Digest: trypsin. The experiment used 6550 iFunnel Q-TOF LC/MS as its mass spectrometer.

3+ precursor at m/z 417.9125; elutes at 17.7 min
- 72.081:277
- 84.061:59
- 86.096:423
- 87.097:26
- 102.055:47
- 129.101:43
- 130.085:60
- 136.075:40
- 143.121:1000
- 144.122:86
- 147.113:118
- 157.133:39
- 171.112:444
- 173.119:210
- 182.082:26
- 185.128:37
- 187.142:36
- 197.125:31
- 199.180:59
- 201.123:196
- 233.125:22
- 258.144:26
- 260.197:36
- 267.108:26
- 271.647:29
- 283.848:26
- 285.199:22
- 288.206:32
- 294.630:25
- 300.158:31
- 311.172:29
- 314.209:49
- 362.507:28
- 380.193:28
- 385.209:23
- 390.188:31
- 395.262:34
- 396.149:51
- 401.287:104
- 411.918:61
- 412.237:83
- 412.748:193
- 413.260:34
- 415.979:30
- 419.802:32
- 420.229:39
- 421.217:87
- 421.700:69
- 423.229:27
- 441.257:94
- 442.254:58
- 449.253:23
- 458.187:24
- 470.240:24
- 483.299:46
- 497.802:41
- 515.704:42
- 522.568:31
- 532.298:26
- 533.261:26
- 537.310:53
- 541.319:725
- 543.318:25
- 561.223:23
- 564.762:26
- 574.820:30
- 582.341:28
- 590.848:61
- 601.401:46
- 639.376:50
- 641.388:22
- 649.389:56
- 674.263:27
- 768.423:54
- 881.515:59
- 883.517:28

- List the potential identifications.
  AVSLIEHELIK 0.99

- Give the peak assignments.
  147.113 = y1, 260.197 = y2, 187.142 = y3++, 639.376 = y5, 768.423 = y6, 881.515 = y7, 441.257 = y7++, 497.802 = y8++, 541.319 = y9++, 590.848 = y10++, 171.112 = b2, 258.144 = b3, 129.101 = y1-H2O, 130.085 = y1-NH3, 582.341 = y10-NH3++, 412.237 = prec-NH3+++, 201.123 = SL internal, 267.108 = EH internal, 314.209 = SLI internal, 380.193 = IEH internal, 396.149 = EHE internal, 72.081 = Imm-V, 86.096 = Imm-L/I, 102.055 = Imm-E

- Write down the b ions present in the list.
  b2 and b3.